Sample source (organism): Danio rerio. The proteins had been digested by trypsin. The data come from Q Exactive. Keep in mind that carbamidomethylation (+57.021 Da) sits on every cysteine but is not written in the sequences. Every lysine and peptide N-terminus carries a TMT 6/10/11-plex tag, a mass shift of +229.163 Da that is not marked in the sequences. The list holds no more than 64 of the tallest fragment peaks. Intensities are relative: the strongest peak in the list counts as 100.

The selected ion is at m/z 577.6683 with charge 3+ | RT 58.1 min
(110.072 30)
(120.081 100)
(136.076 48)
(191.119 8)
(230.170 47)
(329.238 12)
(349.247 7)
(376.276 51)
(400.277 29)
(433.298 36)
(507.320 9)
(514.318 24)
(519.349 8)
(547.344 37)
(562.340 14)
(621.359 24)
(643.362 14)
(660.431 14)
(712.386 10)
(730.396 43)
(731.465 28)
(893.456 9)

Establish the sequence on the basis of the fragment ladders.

In neutral form, the 3+ precursor at m/z 577.6683 has a mass of 1729.983 Da.

y ions read from the C-terminal end; the starting point is water plus a proton (19.018):
y1 376.276: +357.258 = K(+229.16)
y2 433.298: +57.022 = G
y3 562.340: +129.042 = E
Subtract the last y ion from the whole peptide (MH+): 1168.65 = a gap (residues unknown)

Start at 1.007 (a proton) and follow the b series from the N-terminus:
b1 329.238: +328.231 = V with the terminal +229.16
b2 400.277: +71.039 = A
b3 547.344: +147.067 = F
b4 660.431: +113.087 = L/I
b5 731.465: +71.034 = A

The complement of y 562.340 lies 438.19 from b 731.465: a gap (residues unknown)

So far the sequence reads VAFLA<gap 438.19>EGK, with masses in place of the unread parts. Each L may be isoleucine.

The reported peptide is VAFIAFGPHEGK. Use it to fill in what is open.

Gap 438.19 -> FGPH (438.202)
The peptide's calculated mass is 1729.992 Da.

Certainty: 99%
Interpreted peaks:
110.072 imm(H)
120.081 imm(F)
230.170 whole tag
329.238 b1
376.276 y1
400.277 b2
433.298 y2
519.349 a3
547.344 b3
562.340 y3
660.431 b4
731.465 b5
Probably co-isolated: NGLESYAFNMK, charge 3, m/z 577.97; its peaks: y2 507.320, b3 514.318, y3 621.359, b4 643.362, b5 730.396, b6 893.456